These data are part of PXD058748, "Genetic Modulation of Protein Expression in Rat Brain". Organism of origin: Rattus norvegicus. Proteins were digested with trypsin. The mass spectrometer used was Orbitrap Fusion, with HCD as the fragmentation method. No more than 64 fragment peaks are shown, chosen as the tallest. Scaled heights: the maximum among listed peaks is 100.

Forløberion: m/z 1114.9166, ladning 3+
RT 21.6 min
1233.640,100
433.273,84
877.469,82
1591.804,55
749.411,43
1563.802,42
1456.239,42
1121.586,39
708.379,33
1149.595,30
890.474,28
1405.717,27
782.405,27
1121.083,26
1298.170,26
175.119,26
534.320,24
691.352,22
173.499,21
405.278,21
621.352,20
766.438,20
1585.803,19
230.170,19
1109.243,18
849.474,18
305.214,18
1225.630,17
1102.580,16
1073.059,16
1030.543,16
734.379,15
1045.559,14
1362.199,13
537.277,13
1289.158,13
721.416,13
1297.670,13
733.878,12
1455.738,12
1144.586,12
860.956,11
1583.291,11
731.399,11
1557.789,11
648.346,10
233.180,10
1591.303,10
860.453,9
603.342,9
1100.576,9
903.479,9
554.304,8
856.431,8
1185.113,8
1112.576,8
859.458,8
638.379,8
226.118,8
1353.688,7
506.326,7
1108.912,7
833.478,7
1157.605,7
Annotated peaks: 175.12 -> y1, 554.30 -> y5, 708.38 -> y7, 1030.54 -> y10, 1144.59 -> y12, 733.88 -> y15^2, 1563.80 -> y16, 782.41 -> y16^2, 860.45 -> y17^2, 1121.08 -> y22^2, 1149.60 -> y23^2, 1185.11 -> y24^2, 1233.64 -> y25^2, 1297.67 -> y26^2, 1455.74 -> y29^2, 433.27 -> b1, 534.32 -> b2, 621.35 -> b3, 749.41 -> b4, 877.47 -> b5, 1045.56 -> b7, 1102.58 -> b8, 890.47 -> b14^2, 537.28 -> y5-17, 691.35 -> y7-17, 1112.58 -> y22-17^2, 1289.16 -> y26-17^2, 603.34 -> b3-18, 731.40 -> b4-18, 859.46 -> b5-18, 405.28 -> a1, 506.33 -> a2, 721.42 -> a4, 849.47 -> a5, 1108.91 -> precursor-18^3, 1109.24 -> precursor-17^3, 226.12 -> internal QP, 305.21 -> cleaved tag, 734.38 -> y15^2 iso1, 860.96 -> y17^2 iso1, 1121.59 -> y22^2 iso1, 1298.17 -> y26^2 iso1, 1456.24 -> y29^2 iso1
Putative IDs: {"[TMTpro]-QTSQQPAGPPAQQRPPPQGGPPQPGPGPQR": "99%"}
PTMs: a TMTpro tag on the N-terminus | Error: -0.7 ppm | Share of listed intensity explained: 76% | Bonds covered: 16 of 29 | Protein: Synapsin-1 (Syn1, P09951) | Location: 445-474 | Measured neutral mass: 3341.728 Da | Residues the ladder does not order: P9-Q13, P16-Q18, P21-Q23, P24-G25, P26-Q29